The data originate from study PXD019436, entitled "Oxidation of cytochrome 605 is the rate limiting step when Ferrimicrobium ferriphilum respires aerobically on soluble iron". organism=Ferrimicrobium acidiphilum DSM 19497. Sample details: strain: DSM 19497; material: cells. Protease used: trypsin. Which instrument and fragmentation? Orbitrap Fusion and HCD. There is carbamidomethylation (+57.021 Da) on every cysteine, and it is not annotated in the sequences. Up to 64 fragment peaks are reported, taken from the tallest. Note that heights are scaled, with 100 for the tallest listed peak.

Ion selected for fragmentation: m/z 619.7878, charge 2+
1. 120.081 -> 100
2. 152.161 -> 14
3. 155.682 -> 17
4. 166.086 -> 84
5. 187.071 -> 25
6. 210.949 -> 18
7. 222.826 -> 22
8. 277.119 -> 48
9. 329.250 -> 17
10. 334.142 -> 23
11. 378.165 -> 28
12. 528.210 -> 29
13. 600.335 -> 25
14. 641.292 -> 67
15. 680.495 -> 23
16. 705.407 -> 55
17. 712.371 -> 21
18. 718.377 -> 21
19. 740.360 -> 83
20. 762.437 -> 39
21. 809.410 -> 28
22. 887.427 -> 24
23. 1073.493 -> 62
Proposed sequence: SSSEHLVFGEF
Estimated confidence: 0.99
Monoisotopic mass: 1237.5615 Da
Mass error: -0.4 ppm
Share of listed intensity explained: 62%
Bonds covered: 5 of 10
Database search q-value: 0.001
Protein match: Phosphoserine aminotransferase (serC, A0A0D8FYL1)
Position in protein: 96-106
Species: Ferrimicrobium acidiphilum
Stretches of unproven order: S1-H5, G9-E10
Annotation:
120.081: imm. F
166.086: y1
187.071: int. GE
277.119: y2-H2O
334.142: y3-H2O
528.210: b5
641.292: b6
740.360: b7
887.427: b8
1073.493: b10